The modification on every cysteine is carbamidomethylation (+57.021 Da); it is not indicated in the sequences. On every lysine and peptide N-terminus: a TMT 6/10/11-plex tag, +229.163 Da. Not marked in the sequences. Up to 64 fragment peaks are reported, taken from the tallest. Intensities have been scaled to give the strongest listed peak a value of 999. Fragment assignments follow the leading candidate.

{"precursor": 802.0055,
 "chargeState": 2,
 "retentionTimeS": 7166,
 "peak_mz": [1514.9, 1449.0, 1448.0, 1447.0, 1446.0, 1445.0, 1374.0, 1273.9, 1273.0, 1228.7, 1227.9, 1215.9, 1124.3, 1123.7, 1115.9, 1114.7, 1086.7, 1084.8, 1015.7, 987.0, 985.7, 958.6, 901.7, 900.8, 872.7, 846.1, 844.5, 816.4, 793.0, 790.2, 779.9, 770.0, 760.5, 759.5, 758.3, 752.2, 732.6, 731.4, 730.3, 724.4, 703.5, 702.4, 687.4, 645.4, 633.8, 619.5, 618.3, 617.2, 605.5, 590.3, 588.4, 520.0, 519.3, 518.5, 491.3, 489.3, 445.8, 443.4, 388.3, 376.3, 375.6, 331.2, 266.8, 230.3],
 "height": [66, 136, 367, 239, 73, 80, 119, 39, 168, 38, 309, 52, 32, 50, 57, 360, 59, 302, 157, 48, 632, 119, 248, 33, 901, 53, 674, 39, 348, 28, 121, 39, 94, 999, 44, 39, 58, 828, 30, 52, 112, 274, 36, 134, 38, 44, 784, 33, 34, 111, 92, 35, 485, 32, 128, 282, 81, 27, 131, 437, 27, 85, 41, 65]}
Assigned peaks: 331.2: b1 | 376.3: y1 | 388.3: b2 | 489.3: y2 | 491.3: a3 | 519.3: b3 | 588.4: y3 | 590.3: a4 | 618.3: b4 | 619.5: b4 M+1 | 645.4: y4 | 702.4: y5 | 731.4: b5 | 732.6: b5 M+1 | 759.5: y6 | 760.5: y6 M+1 | 793.0: p-18(2+) | 844.5: b6 | 872.7: y7 | 901.7: b7 | 958.6: b8 | 985.7: y8 | 1015.7: b9 | 1084.8: y9 | 1086.7: a10 | 1114.7: b10 | 1115.9: b10 M+1 | 1215.9: y10 | 1227.9: b11 | 1228.7: b11 M+1 | 1273.0: y11 | 1273.9: y11 M+1
Best match: TGMVILGGGVIK
How sure: 0.99
Chemical formula: C67[13C]8H133N15[15N]2O18S
Precursor mass error: +1.3 ppm
Intensity explained: 81%
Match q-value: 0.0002
Protein match: Deoxyhypusine synthase (PAPYR_7741, A0ABQ8UEW5)
Position in protein: 254-265

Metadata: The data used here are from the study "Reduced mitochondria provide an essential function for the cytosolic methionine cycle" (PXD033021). Sample species: Paratrimastix pyriformis. The proteins had been digested by trypsin. Acquisition: CID on Orbitrap Fusion. Fragment masses are of low resolution, good to about 0.5 m/z.